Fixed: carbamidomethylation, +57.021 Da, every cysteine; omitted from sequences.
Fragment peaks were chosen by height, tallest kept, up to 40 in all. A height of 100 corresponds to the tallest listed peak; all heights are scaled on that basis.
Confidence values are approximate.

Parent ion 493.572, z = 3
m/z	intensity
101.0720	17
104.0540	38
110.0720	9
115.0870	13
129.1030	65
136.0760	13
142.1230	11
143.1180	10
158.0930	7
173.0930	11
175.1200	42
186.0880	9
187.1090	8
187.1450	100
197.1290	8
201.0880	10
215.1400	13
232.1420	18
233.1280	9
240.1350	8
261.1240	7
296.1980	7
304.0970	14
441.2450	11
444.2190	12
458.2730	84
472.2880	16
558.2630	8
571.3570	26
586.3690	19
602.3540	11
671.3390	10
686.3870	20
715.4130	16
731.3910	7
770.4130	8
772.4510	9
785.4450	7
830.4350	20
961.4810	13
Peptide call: TIDGMMDEKPSVR - near certain
Modified residues: none; Molecular formula: C60H103N17O22S2; Matched intensity: 53%; From protein: Tyrosine--tRNA ligase, mitochondrial (cyt-18, P12063); Residues: 640-652; Taxon: Neurospora crassa; Observed mass: 1477.694 Da
Marked peaks: Imm-M at 104.0540; y1-NH3 at 158.0930; y1 at 175.1200; SV internal at 187.1090; a2 at 187.1450; b2-H2O at 197.1290; b2 at 215.1400; DGM internal at 304.0970; y4-NH3 at 441.2450; y4 at 458.2730; y5 at 586.3690; y6 at 715.4130; y7 at 830.4350; y8 at 961.4810

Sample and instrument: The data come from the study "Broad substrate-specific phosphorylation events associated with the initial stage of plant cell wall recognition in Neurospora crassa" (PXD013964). Origin (species): Neurospora crassa. Conditions of this sample: strain: FGSC 2489; genotype: wild type; medium: Vogel's salts, pre-grown on 2% sucrose; treatment: D-xylose; dose: 2 mM; time: 2 minute. Protease used: trypsin. Instrument = Q Exactive.